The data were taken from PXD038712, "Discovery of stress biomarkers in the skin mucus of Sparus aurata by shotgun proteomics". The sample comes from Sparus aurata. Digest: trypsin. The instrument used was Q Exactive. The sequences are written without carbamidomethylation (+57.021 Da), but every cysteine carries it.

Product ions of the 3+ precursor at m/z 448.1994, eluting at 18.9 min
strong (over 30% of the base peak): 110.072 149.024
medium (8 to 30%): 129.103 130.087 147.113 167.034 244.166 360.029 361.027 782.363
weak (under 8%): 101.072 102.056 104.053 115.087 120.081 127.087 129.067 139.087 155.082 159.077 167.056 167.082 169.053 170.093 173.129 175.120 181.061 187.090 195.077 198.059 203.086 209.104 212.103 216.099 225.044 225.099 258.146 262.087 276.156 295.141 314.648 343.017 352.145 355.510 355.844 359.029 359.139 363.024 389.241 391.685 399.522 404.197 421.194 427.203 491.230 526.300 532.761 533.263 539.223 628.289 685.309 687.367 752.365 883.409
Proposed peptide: M[Oxidation]MHASQDHLEK
Probability correct: 50%
Runners-up: MM[Oxidation]HASQDHLEK, probability 45%
Protein: Nucleoside diphosphate kinase (LOC115571334, A0A671VSM6); Protein's organism: Sparus aurata; Measured neutral mass: 1341.576 Da
Assigned peaks (top candidate): {"147.113": "y1", "276.156": "y2", "389.241": "y3", "526.300": "y4", "532.761": "y9++", "355.510": "y9+++", "129.103": "y1-H2O", "130.087": "y1-NH3", "258.146": "y2-H2O", "752.365": "y6-NH3", "352.145": "b3-CH4SO", "101.072": "immonium Q", "102.056": "immonium E", "104.053": "immonium M", "110.072": "immonium H"}